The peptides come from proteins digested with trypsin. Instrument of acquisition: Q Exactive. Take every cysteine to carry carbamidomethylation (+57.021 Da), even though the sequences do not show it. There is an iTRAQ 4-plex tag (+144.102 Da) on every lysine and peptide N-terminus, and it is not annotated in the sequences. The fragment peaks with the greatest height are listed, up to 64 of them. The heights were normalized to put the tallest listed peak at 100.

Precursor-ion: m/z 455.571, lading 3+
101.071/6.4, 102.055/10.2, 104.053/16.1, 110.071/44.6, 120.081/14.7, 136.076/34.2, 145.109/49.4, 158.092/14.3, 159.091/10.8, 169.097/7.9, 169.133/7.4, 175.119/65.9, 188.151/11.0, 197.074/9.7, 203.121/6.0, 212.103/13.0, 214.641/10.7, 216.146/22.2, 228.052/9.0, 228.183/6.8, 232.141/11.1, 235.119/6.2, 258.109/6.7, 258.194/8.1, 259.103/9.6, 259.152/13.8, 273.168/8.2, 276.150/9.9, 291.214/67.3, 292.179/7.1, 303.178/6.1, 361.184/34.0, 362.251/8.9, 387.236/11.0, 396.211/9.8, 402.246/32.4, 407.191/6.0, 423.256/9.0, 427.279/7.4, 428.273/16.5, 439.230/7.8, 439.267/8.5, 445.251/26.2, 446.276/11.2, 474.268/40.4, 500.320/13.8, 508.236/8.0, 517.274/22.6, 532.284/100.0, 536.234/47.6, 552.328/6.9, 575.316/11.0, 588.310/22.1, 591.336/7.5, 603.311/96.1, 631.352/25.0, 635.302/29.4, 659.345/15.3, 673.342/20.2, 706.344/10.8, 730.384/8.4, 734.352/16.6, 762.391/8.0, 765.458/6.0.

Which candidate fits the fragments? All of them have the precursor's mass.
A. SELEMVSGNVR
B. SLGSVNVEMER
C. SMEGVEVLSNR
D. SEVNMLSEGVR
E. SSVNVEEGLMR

A - SELEMVSGNVR.

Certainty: secure
Explained peaks:
m/z 175.119: y1
m/z 445.251: y4
m/z 532.284: y5
m/z 631.352: y6
m/z 762.391: y7
m/z 232.141: b1
m/z 361.184: b2
m/z 474.268: b3
m/z 603.311: b4
m/z 734.352: b5
m/z 158.092: y1-NH3
m/z 446.276: a3
m/z 575.316: a4
m/z 259.103: internal SGN
m/z 102.055: imm E
m/z 104.053: imm M
m/z 145.109: whole tag